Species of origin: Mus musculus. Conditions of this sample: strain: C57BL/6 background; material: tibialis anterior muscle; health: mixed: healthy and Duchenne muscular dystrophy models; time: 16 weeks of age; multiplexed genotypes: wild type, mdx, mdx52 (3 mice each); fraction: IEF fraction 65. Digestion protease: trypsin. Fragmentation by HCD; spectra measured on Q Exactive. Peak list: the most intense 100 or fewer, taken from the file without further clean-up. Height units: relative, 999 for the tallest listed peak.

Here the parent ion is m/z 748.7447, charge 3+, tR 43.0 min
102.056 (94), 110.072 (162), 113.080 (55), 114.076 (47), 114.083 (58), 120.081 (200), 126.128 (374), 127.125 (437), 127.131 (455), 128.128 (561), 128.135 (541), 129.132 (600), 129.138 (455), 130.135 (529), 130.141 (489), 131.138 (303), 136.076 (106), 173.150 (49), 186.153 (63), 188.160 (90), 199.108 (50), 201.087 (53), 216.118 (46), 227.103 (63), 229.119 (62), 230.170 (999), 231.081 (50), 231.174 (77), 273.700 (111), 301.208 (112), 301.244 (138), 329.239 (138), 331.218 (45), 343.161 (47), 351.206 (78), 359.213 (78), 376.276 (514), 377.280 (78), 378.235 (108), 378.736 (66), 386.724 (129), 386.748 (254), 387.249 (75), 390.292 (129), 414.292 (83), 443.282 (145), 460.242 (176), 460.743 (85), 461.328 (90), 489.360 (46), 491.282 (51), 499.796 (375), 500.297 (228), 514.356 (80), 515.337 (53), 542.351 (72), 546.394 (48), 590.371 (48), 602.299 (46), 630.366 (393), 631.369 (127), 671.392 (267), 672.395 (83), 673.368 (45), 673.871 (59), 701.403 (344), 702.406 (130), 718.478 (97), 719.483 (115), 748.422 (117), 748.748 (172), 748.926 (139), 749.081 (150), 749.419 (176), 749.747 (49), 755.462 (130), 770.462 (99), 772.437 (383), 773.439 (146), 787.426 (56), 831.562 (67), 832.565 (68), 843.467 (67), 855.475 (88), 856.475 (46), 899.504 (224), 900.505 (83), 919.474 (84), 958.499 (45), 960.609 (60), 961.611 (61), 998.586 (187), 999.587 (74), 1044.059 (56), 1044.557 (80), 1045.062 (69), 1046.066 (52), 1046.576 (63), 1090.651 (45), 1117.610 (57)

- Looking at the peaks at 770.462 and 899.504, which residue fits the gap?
  Here the gap is 129.042, a match for glutamate (E) with its residue mass of 129.043.

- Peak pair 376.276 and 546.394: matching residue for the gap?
  The step is 170.118; arginine (R) with methylation has residue mass 170.117 and matches it.

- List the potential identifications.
  (tmt)-VNVEVEFAEPEPER(me)K(tmt)
How sure: fairly high
Lower-ranked matches: none close

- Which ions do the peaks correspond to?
  102.056 → immonium E
120.081 → immonium F
126.128 → reporter ion
127.125 → reporter ion
127.131 → reporter ion
128.128 → reporter ion
128.135 → reporter ion
129.132 → reporter ion
129.138 → reporter ion
130.135 → reporter ion
130.141 → reporter ion
131.138 → reporter ion
230.170 → whole tag
231.174 → whole tag iso1
273.700 → y2++
301.244 → a1+
329.239 → b1+
343.161 → int(NVE)
376.276 → y1+
377.280 → y1+ iso1
378.235 → y4-NH3++
378.736 → y4-NH3++ iso1
386.748 → y4++
387.249 → y4++ iso1
443.282 → b2+
491.282 → y6-NH3++
499.796 → y6++
500.297 → y6++ iso1
514.356 → a3+
542.351 → b3+
546.394 → y2+
671.392 → b4+
672.395 → b4+ iso1
673.368 → y9++
673.871 → y9++ iso1
748.748 → p+++
749.081 → p+++ iso1
749.419 → p+++ iso2
749.747 → p+++ iso3
755.462 → y4-NH3+
770.462 → b5+
787.426 → y11++
899.504 → b6+
900.505 → b6+ iso1
958.499 → y14++
998.586 → y6+
999.587 → y6+ iso1
1117.610 → b8+

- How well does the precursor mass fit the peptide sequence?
  The computed m/z is 748.7474; the error is therefore -3.6 ppm.